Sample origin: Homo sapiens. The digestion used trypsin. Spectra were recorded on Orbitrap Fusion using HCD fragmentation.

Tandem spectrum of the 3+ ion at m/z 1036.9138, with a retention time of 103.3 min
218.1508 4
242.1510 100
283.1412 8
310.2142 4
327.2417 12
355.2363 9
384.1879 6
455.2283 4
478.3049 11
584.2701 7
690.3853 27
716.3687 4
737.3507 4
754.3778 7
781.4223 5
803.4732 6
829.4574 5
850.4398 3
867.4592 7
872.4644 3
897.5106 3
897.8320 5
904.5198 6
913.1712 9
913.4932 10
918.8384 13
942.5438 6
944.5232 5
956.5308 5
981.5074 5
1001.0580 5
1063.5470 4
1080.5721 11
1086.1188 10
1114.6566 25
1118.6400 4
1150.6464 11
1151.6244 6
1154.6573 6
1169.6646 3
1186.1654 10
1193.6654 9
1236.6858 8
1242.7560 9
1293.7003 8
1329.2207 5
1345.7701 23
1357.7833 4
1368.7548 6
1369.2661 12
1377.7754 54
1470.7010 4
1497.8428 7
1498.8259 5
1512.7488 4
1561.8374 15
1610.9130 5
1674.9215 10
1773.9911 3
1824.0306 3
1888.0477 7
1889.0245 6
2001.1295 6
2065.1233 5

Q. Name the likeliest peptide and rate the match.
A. GIALPANTAEGLLNVIGM(+15.99)DKPLTLPDFLAK (firm, 99%)

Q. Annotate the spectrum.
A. [(218.1508, "y2"), (478.3049, "y4"), (690.3853, "y6"), (803.4732, "y7"), (904.5198, "y8"), (1114.6566, "y10"), (1242.7560, "y11"), (1357.7833, "y12"), (1561.8374, "y14"), (781.4223, "y14 2+"), (1674.9215, "y15"), (1773.9911, "y16"), (1888.0477, "y17"), (944.5232, "y17 2+"), (2001.1295, "y18"), (1001.0580, "y18 2+"), (1086.1188, "y20 2+"), (1150.6464, "y21 2+"), (1186.1654, "y22 2+"), (1236.6858, "y23 2+"), (1293.7003, "y24 2+"), (1329.2207, "y25 2+"), (956.5308, "y27 3+"), (242.1510, "b3"), (355.2363, "b4"), (1497.8428, "y14-CH4SO"), (829.4574, "y15-NH3 2+"), (1824.0306, "y17-CH4SO"), (1118.6400, "y21-CH4SO 2+"), (1368.7548, "y26-H2O 2+"), (327.2417, "a4"), (283.1412, "internal-PAN"), (384.1879, "internal-PANT"), (455.2283, "internal-PANTA"), (584.2701, "internal-PANTAE"), (1369.2661, "y26-H2O 2+ isotope")]